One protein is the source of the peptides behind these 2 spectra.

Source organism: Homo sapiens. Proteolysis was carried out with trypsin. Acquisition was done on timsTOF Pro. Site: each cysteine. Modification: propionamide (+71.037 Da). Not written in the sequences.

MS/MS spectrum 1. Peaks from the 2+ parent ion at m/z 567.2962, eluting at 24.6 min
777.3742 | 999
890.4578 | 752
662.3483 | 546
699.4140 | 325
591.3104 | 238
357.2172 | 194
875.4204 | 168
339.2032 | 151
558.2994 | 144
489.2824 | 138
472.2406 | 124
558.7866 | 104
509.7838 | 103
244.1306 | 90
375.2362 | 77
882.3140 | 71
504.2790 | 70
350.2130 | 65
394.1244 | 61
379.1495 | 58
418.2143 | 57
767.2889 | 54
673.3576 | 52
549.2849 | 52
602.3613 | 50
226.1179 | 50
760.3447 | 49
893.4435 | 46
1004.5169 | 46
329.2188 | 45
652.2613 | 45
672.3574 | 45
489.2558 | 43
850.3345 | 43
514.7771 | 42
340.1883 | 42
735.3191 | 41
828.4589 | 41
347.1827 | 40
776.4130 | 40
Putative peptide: DKLDASESLR
Posterior probability: 99%
Ions assigned:
777.3742 | 999 (y7)
890.4578 | 752 (y8)
662.3483 | 546 (y6)
699.4140 | 325 (?)
591.3104 | 238 (y5)
357.2172 | 194 (b3)
875.4204 | 168 (?)
339.2032 | 151 (b3-H2O)
558.2994 | 144 (?)
489.2824 | 138 (?)
472.2406 | 124 (b4)
558.7866 | 104 (precursor-NH3++)
509.7838 | 103 (y9++)
244.1306 | 90 (b2)
375.2362 | 77 (y3)
882.3140 | 71 (?)
504.2790 | 70 (y4)
350.2130 | 65 (?)
394.1244 | 61 (?)
379.1495 | 58 (?)
418.2143 | 57 (?)
767.2889 | 54 (?)
673.3576 | 52 (?)
549.2849 | 52 (?)
602.3613 | 50 (?)
226.1179 | 50 (b2-H2O)
760.3447 | 49 (y7-NH3)
893.4435 | 46 (?)
1004.5169 | 46 (?)
329.2188 | 45 (a3)
652.2613 | 45 (?)
672.3574 | 45 (?)
489.2558 | 43 (?)
850.3345 | 43 (?)
514.7771 | 42 (?)
340.1883 | 42 (b3-NH3)
735.3191 | 41 (?)
828.4589 | 41 (?)
347.1827 | 40 (?)
776.4130 | 40 (?)

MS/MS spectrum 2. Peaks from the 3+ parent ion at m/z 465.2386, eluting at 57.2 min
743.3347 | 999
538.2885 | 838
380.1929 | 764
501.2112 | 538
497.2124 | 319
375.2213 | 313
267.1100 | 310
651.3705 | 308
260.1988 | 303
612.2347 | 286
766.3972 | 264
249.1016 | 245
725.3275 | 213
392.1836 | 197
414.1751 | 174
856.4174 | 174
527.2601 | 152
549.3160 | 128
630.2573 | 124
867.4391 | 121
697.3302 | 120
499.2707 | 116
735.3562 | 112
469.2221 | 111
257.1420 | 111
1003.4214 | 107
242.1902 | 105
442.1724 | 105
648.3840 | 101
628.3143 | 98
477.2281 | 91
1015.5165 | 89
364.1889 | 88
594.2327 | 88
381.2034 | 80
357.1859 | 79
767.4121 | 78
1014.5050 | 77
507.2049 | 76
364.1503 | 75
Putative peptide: LEHFTDLYDIK
Posterior probability: 99%
Ions assigned:
743.3347 | 999 (b6)
538.2885 | 838 (y4)
380.1929 | 764 (b3)
501.2112 | 538 (int. HFTD)
497.2124 | 319 (?)
375.2213 | 313 (y3)
267.1100 | 310 (int. EH)
651.3705 | 308 (y5)
260.1988 | 303 (y2)
612.2347 | 286 (?)
766.3972 | 264 (y6)
249.1016 | 245 (?)
725.3275 | 213 (b6-H2O)
392.1836 | 197 (int. DLY)
414.1751 | 174 (int. EHF)
856.4174 | 174 (b7)
527.2601 | 152 (b4)
549.3160 | 128 (?)
630.2573 | 124 (?)
867.4391 | 121 (y7)
697.3302 | 120 (?)
499.2707 | 116 (?)
735.3562 | 112 (?)
469.2221 | 111 (?)
257.1420 | 111 (?)
1003.4214 | 107 (?)
242.1902 | 105 (?)
442.1724 | 105 (?)
648.3840 | 101 (?)
628.3143 | 98 (b5)
477.2281 | 91 (?)
1015.5165 | 89 (y8 isotope)
364.1889 | 88 (?)
594.2327 | 88 (?)
381.2034 | 80 (?)
357.1859 | 79 (?)
767.4121 | 78 (?)
1014.5050 | 77 (y8)
507.2049 | 76 (int. DLYD)
364.1503 | 75 (int. FTD)

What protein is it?
Clathrin heavy chain 1 (CLTC, Q00610).